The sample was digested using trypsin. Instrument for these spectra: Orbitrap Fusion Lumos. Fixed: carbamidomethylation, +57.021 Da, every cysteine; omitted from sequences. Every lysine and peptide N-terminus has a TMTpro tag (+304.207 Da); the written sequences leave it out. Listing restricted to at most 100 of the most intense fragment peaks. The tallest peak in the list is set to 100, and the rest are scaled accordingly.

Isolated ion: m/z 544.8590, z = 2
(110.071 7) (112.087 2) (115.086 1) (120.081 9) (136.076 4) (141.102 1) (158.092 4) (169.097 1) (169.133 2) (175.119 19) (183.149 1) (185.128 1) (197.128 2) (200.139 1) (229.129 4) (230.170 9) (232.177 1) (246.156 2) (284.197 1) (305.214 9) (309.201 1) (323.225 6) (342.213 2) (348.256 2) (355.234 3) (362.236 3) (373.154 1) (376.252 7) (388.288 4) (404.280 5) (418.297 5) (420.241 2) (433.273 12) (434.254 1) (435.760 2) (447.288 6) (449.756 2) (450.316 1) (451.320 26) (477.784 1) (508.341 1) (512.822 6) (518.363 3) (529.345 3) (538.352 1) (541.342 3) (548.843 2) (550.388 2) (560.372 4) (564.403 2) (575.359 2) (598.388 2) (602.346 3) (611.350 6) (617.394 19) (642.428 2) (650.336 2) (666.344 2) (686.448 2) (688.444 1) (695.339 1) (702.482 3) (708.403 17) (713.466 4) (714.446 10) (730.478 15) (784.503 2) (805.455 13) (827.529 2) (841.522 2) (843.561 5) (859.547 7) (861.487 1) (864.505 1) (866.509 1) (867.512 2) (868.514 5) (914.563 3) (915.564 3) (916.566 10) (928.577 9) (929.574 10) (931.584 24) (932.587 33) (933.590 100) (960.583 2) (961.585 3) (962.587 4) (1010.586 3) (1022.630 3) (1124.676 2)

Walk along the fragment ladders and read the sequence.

Precursor m/z 544.8590 at 2+ works out to 1087.703 Da neutral mass.

y ladder (C-terminus first), start = water + proton (19.018):
y1 175.119: +156.101 = R
y2 246.156: +71.037 = A
y? 529.345: +283.189 = a gap that this step does not resolve
y? 642.428: +113.083 = L/I
y? 713.466: +71.038 = A
Step from the last y ion to MH+: 375.24 = A with the terminal +304.21

For the b series, read from the N-terminus and start from a proton (1.007):
b1 376.252: +375.245 = A with the terminal +304.21
b2 447.288: +71.036 = A
b3 560.372: +113.084 = L/I
b4 617.394: +57.022 = G
b5 730.478: +113.084 = L/I
b6 843.561: +113.083 = L/I
What remains between the final b ion and the whole peptide (MH+, less water)? 227.14 = possibly A + R, or L/I + N, or Q + V (order not shown)

For the matched peptide, AALGILAR, the calculated mass is 1087.704 Da. The masses do not tell L from I, so that choice is not read from the ladders.

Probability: 99%
Ions assigned: 112.087 (Imm-R-NH3), 158.092 (y1-NH3), 175.119 (y1), 229.129 (y2-NH3), 246.156 (y2), 305.214 (tag ion), 342.213 (y3-NH3), 348.256 (a1), 376.252 (b1), 447.288 (b2), 529.345 (y5), 560.372 (b3), 617.394 (b4), 642.428 (y6), 702.482 (a5), 713.466 (y7), 730.478 (b5), 843.561 (b6)